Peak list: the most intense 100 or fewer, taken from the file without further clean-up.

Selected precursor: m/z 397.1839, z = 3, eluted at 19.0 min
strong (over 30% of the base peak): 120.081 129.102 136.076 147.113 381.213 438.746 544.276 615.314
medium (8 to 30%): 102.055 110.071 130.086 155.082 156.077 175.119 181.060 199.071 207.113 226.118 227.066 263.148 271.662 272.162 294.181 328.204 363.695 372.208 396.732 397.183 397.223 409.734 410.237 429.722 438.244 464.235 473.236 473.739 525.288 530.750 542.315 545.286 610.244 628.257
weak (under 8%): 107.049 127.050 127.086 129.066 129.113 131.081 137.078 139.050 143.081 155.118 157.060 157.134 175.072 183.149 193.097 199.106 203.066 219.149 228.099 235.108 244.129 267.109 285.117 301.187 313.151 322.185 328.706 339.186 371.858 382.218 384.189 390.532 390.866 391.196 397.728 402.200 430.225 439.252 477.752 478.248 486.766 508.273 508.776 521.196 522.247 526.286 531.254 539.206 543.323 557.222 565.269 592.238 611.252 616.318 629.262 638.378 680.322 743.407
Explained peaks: a1 102.055, imm(F) 120.081, y1-H2O 129.102, y1-NH3 130.086, imm(Y) 136.076, imm(Y) isotope 137.078, y1 147.113, int(DS-CO) 175.072, int(DS) 203.066, int(AY-CO) 207.113, b2-H2O 227.066, int(AY) 235.108, int(DK) 244.129, y2 294.181, y6-NH3 2+ 363.695, y6 2+ 372.208, y3 381.213, y3 isotope 382.218, precursor 3+ 397.183, int(SDKA) 402.200, y7 2+ 429.722, y7 2+ isotope 430.225, y8-H2O 2+ 464.235, y8 2+ 473.236, y8 2+ isotope 473.739, y9 2+ 530.750, y9 2+ isotope 531.254, y4 544.276, y4 isotope 545.286, b5-H2O 557.222, y5 615.314, y5 isotope 616.318, b6-H2O 628.257, b6-H2O isotope 629.262, y6 743.407
Putative peptide: EDSDKAYSFK
Confidence: confident
PTMs: none; Molecular formula: C52H76N12O20; Calculated monoisotopic mass: 1188.5299 Da; Mass error: -0.0 ppm; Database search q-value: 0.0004; Peptide ends: one end was not made by the enzyme

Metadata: Experimental condition: run type: standard; material: synthetic tryptic peptide pool. Fragmentation by HCD; spectra measured on Orbitrap Fusion ETD. Sample: chemically synthesised peptides.